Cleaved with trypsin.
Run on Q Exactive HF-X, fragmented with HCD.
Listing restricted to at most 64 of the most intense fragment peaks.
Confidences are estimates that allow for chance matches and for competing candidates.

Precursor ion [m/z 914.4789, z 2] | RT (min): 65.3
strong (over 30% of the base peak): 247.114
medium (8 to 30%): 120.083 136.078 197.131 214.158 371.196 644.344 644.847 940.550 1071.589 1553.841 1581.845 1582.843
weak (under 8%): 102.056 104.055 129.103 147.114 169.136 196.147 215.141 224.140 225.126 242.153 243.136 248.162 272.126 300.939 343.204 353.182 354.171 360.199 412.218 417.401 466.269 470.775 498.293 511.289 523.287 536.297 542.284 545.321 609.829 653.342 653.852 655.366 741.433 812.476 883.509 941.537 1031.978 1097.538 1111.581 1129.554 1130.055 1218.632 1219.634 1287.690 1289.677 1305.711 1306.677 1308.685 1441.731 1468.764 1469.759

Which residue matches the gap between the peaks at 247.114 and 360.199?
Gap of 113.085 observed, consistent with residue mass 113.084 for leucine or isoleucine (L/I).

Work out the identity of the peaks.
247.114 → y_2
136.078 → immonium Y
1582.843 → b_15 M+1
1581.845 → b_15
120.083 → immonium F
1553.841 → a_15
197.131 → int. PV
940.550 → b_10
1071.589 → b_11
644.847 → b_13-18(2+) M+1
644.344 → b_13-18(2+)
1469.759 → b_14 M+1
104.055 → immonium M
242.153 → int. VAA
1287.690 → b_13-18
360.199 → y_3
1468.764 → b_14
169.136 → int. PV-28
470.775 → b_10(2+)
536.297 → b_11(2+)
1305.711 → b_13
653.342 → b_13(2+)
609.829 → b_12(2+)
545.321 → b_5
883.509 → b_9
1219.634 → b_12 M+1
1218.632 → b_12
741.433 → b_7
812.476 → b_8

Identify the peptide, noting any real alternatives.
1. AGFIRPVAAGMFSYLPM, firm

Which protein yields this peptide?
Proline--tRNA ligase (proS, A0AB35G0Z0, Leuconostoc gelidum), residues 29 to 45; the same sequence is also encoded elsewhere (other genes: 1).

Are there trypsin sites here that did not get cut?
None present.

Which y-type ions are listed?
y2 and y3.

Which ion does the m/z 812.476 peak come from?
For m/z 812.476, the assignment is b_8: the first 8 residues (AGFIRPVA), charge 1+.